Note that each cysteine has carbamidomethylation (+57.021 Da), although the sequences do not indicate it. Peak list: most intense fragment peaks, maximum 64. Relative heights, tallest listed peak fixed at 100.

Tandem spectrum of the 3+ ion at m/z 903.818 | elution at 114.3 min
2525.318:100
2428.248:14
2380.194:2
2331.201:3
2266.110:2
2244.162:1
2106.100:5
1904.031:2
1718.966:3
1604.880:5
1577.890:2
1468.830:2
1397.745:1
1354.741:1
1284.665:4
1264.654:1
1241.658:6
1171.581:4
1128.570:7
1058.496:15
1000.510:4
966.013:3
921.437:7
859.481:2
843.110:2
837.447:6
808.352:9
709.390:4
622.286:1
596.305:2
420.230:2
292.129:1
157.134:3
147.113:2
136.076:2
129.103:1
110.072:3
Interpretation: AIPPSSNIIQYQILLHIGESDCLK, almost certain, 99%
Modifications: only the fixed ones | Elemental formula: C121H197N31O37S | Theoretical neutral mass: 2708.4207 Da | Bond coverage: 13 of 23 | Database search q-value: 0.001 | From protein: Cysteine proteinase CG12163 isoform X1 (408851, A0A7M7GV42) | Organism: Apis mellifera | Neutral mass: 2708.432 Da | Stretches of unproven order: A1-I2, S6-Q12, G18-E19, S20-D21, C22-L23
Interpreted peaks:
2525.318:100 "y22"
2428.248:14 "y21"
2380.194:2 "unknown"
2331.201:3 "y20"
2266.110:2 "unknown"
2244.162:1 "y19"
2106.100:5 "unknown"
1904.031:2 "unknown"
1718.966:3 "unknown"
1604.880:5 "unknown"
1577.890:2 "unknown"
1468.830:2 "unknown"
1397.745:1 "y12"
1354.741:1 "unknown"
1284.665:4 "y11"
1264.654:1 "unknown"
1241.658:6 "unknown"
1171.581:4 "y10"
1128.570:7 "unknown"
1058.496:15 "y9"
1000.510:4 "unknown"
966.013:3 "unknown"
921.437:7 "y8"
859.481:2 "unknown"
843.110:2 "unknown"
837.447:6 "unknown"
808.352:9 "y7"
709.390:4 "unknown"
622.286:1 "y5"
596.305:2 "int PPSSNI"
420.230:2 "y3"
292.129:1 "int QY"
157.134:3 "a2"
147.113:2 "y1"
136.076:2 "imm Y"
129.103:1 "y1-H2O"
110.072:3 "imm H"

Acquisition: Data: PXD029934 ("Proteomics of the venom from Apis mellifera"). Species: Apis mellifera. Experimental condition: material: crude venom. Peptides were produced with trypsin as the protease. The mass spectrometer was Q Exactive HF-X.